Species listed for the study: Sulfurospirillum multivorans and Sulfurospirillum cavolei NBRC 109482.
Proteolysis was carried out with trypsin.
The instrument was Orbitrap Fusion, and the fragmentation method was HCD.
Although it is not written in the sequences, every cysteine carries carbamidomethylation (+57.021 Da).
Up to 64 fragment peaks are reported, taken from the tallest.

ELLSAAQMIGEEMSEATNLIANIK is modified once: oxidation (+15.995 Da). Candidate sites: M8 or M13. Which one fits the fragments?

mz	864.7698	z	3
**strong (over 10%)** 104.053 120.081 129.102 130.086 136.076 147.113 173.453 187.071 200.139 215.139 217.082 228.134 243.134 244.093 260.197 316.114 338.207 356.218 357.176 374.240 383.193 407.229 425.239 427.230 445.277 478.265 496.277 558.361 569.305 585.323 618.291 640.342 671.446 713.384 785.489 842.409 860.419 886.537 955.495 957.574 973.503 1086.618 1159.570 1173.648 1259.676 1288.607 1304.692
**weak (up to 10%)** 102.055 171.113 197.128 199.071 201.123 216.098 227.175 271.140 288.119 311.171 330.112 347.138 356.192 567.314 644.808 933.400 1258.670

The fragment evidence, b8 at 860.419, b9 at 973.503 and b12 at 1288.607, agrees with M8 but not with M13. The location is M8: ELLSAAQM[Oxidation]IGEEMSEATNLIANIK.

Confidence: 99%
Peak annotations:
y4: 445.277
y8: 886.537
y11: 1173.648
y9: 957.574
b2: 243.134
y7: 785.489
a2: 215.139
y5: 558.361
y3: 374.240
y1: 147.113
y10: 1086.618
y6: 671.446
y1-H2O: 129.102
b8: 860.419
b8-H2O: 842.409
b9: 973.503
int. GEE: 316.114
b12: 1288.607
y2: 260.197
b5-H2O: 496.277
int. SE: 217.082
b7: 713.384
b4-H2O: 425.239
int. GE: 187.071
int. NL-CO: 200.139
y1-NH3: 130.086
b3-H2O: 338.207
b9-H2O: 955.495
b6: 585.323
b3: 356.218
y12: 1304.692
int. NL: 228.134
b11: 1159.570
imm(M): 104.053
int. LS: 201.123
int. TN: 216.098
int. LL: 227.175
int. AQM[Oxidation]: 347.138
int. SE-H2O: 199.071
a1: 102.055
int. AAQ: 271.140
int. SEA: 288.119
int. IG: 171.113
b6-H2O: 567.314